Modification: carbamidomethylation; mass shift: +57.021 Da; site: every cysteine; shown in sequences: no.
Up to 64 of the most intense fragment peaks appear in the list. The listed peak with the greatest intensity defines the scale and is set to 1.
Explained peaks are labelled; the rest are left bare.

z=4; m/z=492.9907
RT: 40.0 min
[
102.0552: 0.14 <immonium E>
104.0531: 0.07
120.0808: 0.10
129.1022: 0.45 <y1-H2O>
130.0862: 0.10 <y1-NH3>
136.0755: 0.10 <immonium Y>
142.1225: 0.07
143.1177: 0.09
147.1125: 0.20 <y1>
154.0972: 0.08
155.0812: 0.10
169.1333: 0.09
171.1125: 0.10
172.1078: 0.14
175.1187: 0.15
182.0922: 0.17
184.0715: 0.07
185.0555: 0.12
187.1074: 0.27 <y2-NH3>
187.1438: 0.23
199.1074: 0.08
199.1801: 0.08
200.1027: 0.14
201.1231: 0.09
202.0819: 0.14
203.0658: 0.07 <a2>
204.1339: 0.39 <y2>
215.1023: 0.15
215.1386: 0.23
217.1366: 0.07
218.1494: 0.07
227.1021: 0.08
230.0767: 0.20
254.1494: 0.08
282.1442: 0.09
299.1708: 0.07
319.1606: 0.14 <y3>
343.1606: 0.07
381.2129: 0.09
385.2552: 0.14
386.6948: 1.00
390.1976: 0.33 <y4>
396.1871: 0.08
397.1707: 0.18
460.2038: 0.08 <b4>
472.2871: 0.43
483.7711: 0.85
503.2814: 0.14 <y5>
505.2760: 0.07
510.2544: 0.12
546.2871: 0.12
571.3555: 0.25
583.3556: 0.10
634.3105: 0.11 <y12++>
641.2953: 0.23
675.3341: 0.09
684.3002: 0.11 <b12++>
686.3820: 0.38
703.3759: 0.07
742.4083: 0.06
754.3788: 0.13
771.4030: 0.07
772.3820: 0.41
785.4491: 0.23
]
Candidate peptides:
  DDKTLESGDKYDVIADGK	0.90
Elemental formula: C83H133N21O34
Error: +0.7 ppm
Source protein: Titin (TTN, Q8WZ42)
Protein positions: 13514-13531
Taxon: Homo sapiens
Order taken from the database: D1-T4, L5-E6, S7-D12

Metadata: Taxonomy: Homo sapiens. Recorded for this sample: method: strong cation exchange fractionation; extract: strong cation exchange peptide fraction; fraction: SCX fraction 3. Cleavage enzyme: trypsin. Fragmented using HCD.